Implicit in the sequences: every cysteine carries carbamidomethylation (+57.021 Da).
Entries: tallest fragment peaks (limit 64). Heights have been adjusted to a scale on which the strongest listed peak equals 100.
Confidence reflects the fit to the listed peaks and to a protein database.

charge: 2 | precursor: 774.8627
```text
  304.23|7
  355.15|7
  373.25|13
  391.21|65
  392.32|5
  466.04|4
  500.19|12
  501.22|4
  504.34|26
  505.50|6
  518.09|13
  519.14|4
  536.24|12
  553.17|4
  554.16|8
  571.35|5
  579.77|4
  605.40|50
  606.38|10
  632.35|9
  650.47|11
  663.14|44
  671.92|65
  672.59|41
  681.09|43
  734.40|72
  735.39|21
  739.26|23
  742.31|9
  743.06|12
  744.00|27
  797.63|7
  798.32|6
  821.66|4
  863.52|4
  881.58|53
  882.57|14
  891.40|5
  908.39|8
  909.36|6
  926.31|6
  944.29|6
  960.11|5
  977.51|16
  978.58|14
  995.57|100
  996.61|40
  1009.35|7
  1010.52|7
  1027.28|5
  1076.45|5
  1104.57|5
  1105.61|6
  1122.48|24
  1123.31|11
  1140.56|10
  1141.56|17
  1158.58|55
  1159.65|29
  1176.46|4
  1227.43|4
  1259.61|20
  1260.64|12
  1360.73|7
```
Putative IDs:
1. STTTYNFETLSER (0.99)
Calculated monoisotopic mass: 1547.7104 Da | Precursor mass error: +0.3 ppm | Bond coverage: 9 of 12 | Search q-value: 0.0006 | Taxon: Bacillus subtilis | Precursor neutral mass: 1547.711 Da | Cleavage: one end was not made by the enzyme | Order not fixed by the main ion series: S1-T2, L10-S11, E12-R13
Peak annotations: 304.23 y2 | 504.34 y4 | 605.40 y5 | 734.40 y6 | 881.58 y7 | 995.57 y8 | 1158.58 y9 | 579.77 y9^2 | 1259.61 y10 | 1360.73 y11 | 681.09 y11^2 | 554.16 b5 | 863.52 y7-18 | 977.51 y8-18 | 671.92 y11-18^2 | 536.24 b5-18 | 798.32 b7-17 | 373.25 b4-18 or y3-18 | 391.21 y3 or b4 | 1140.56 b10-18 or y9-18 | 1141.56 b10-17 or y9-17 | 505.50 y4+i | 606.38 y5+i | 735.39 y6+i | 882.57 y7+i | 996.61 y8+i | 1159.65 y9+i | 1260.64 y10+i

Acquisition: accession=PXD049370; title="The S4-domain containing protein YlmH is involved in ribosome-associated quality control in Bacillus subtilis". The sample was obtained from Bacillus subtilis subsp. subtilis str. 168. Sample details: strain: 168; material: cells; medium: LB; extract: anti-FLAG affinity pull-down, in-gel tryptic digest. Enzyme: trypsin. These spectra were measured on Q Exactive Plus. Fragment m/z values are accurate only to about 0.5.